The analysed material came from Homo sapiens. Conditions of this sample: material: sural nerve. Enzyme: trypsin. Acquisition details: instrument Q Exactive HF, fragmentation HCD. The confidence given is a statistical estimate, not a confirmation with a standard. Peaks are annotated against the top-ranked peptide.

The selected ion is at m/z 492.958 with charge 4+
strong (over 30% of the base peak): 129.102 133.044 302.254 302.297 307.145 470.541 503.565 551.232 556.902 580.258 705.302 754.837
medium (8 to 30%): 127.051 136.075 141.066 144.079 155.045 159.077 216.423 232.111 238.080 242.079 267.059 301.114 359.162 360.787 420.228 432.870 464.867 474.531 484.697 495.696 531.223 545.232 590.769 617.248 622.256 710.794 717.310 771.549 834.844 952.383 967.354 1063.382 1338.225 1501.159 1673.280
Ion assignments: y2 +C[+57.0215]K = 307.15, y3 +I = 420.23, y4 +C[+57.0215] = 580.26, y5 +H = 717.31, y5 2+ = 359.16, y9 2+ = 590.77, y11 2+ +ND = 705.30, y11 3+ = 470.54, y12 2+ +V = 754.84, y12 3+ = 503.57, y13 2+ +C[+57.0215] = 834.84, y13 3+ = 556.90, b3 +NGE = 301.11, b10 2+ = 545.23, y1-H2O = 129.10, b2-NH3 = 155.05, a2 = 144.08, Imm-C(cam) = 133.04, Imm-Y = 136.08
Putative peptide: NGEC[+57.0215]VNDRGSYHC[+57.0215]IC[+57.0215]K
ID confidence: high
Mods: carbamidomethylation on C4, carbamidomethylation on C13 and carbamidomethylation on C15; Molecular formula: C77H121N27O28S3; Calculated monoisotopic mass: 1967.8037 Da; Matched intensity: 54%; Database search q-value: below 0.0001; From protein: Fibrillin-1 (FBN1, P35555); Residues: 2415-2430; Order not fixed by the main ion series: N1-E3, N6-D7, R8-S10, C15-K16